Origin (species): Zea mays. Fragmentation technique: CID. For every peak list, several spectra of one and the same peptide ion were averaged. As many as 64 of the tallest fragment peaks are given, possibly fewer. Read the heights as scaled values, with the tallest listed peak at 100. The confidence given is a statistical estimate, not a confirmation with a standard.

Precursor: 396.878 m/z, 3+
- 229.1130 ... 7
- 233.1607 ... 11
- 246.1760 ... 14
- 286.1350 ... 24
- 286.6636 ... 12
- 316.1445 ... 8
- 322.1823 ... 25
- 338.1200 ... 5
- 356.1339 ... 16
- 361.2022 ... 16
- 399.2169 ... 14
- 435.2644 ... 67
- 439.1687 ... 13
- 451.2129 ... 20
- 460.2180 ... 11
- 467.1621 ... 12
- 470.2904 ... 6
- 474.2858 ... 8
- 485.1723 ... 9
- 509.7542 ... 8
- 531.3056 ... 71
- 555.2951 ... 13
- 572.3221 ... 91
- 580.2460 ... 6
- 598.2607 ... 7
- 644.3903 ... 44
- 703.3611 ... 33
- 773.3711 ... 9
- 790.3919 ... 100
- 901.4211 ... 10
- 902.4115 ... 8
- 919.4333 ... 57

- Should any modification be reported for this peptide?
  No, none to report.

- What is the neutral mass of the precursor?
  The m/z less the proton mass (1.00728), all multiplied by 3, is 1187.612 Da.

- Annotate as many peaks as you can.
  [(322.1823, "y2 +FR"), (435.2644, "y3 +I"), (572.3221, "y4 +H"), (286.6636, "y4(2+)"), (703.3611, "y5 +M"), (790.3919, "y6 +S"), (919.4333, "y7 +E"), (460.2180, "y7(2+)"), (509.7542, "y8(2+) +V"), (399.2169, "b4"), (555.2951, "y4-NH3"), (773.3711, "y6-NH3"), (901.4211, "y7-H2O"), (902.4115, "y7-NH3"), (451.2129, "y7-H2O(2+)"), (229.1130, "internal-VE"), (316.1445, "internal-VES"), (338.1200, "internal-SMH-H2O"), (356.1339, "internal-SMH"), (485.1723, "internal-ESMH")]

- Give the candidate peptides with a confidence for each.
  GLVESMHIFR
Match confidence: firm

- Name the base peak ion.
  The ion observed at m/z 790.3919 is y6. It represents the last 6 residues (SMHIFR), charge 1+.

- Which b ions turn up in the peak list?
  b4.